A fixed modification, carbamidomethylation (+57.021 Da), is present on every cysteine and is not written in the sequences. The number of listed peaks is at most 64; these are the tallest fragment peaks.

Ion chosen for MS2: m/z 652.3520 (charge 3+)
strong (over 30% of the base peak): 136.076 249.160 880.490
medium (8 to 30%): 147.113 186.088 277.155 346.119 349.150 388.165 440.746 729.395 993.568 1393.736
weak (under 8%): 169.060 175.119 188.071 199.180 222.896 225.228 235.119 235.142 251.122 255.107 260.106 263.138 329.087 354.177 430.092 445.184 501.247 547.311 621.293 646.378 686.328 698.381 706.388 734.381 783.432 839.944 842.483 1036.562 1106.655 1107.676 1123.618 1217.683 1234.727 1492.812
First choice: YLGQCVQIIPHVTDAIK
Assignment confidence: near certain, 99%
Could also be: none in contention
Monoisotopic mass: 1954.0346 Da | Mass error: -0.2 ppm | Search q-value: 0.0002 | Protein: CTP synthase (pyrG, A0A060HNG8) | Position in protein: 116-132 | Protein's organism: Nitrososphaera viennensis | Residues whose order the peaks leave open: Y1-L2, G3-V6, T13-I16
Assignments:
m/z 136.08: imm. Y
m/z 147.11: y1
m/z 186.09: internal-GQ
m/z 235.12: internal-PH
m/z 249.16: a2
m/z 260.11: internal-CV
m/z 277.16: b2
m/z 346.12: internal-GQC
m/z 388.17: internal-QCV
m/z 440.75: y8++
m/z 445.18: internal-GQCV
m/z 501.25: internal-CVQI
m/z 547.31: y5
m/z 646.38: y6
m/z 783.43: y7
m/z 839.94: y15++
m/z 880.49: y8
m/z 993.57: y9
m/z 1106.66: y10
m/z 1217.68: y11-NH3
m/z 1234.73: y11

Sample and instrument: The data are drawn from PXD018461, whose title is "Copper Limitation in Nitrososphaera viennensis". Sample species: Nitrososphaera viennensis EN76. The sample: strain: EN76; material: cells; treatment: copper limitation (TETA chelator); time: 13 days; extract: TRIzol protein extract. Proteins were digested with trypsin. The spectra were recorded on Q Exactive Plus. These are deconvoluted peaks, so an ion of higher charge, the precursor included, can appear at its 1+ m/z.